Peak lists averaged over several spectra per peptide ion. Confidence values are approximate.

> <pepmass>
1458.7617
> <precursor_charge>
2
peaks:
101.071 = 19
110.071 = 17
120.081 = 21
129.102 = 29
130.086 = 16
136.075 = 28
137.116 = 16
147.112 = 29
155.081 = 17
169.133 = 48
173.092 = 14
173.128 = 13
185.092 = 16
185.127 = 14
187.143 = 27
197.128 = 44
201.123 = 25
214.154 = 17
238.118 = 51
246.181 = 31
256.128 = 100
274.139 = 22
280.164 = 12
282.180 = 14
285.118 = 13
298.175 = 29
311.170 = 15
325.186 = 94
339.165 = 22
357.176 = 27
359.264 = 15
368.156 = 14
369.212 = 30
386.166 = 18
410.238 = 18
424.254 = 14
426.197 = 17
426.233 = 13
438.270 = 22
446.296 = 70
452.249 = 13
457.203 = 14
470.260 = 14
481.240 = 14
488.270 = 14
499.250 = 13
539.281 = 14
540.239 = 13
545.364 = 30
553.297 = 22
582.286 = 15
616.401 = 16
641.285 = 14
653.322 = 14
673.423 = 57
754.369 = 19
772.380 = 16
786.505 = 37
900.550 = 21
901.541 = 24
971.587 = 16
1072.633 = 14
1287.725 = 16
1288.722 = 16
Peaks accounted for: 147.112 y1 +K; 246.181 y2 +V; 359.264 y3 +L; 446.296 y4 +S; 545.364 y5 +V; 616.401 y6 +A; 673.423 y7 +G; 786.505 y8 +L; 900.550 y9 +N; 971.587 y10 +A; 1072.633 y11 +T; 1287.725 y14 +GSA; 173.092 b2 +AT; 274.139 b3 +T; 488.270 b5 +IT; 129.102 y1-H2O; 130.086 y1-NH3; 155.081 b2-H2O; 256.128 b3-H2O; 369.212 b4-H2O; 470.260 b5-H2O; 772.380 b9-H2O; 280.164 int. TPV-H2O; 298.175 int. TPV; 325.186 int. PVQ; 357.176 int. QID; 426.233 int. TPVQ; 438.270 int. PVQI; 553.297 int. PVQID; 101.071 imm(Q); 901.541 y9 M+1; 1288.722 y14 M+1
Shortlist: {"ATTITSGGTPVQIDN[Deamidated]TAGSATANLGAVSLVK": "very strong, 98%"}
Bonds covered: 15 of 30 | From protein: Flagellin (fliC, P04949) | Protein positions: 276-306 | Species: Escherichia coli | Order taken from the database: A1-T2, I4-T5, S6-A17, G18-A20

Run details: The sample comes from Escherichia coli. Ion dissociation was performed by HCD.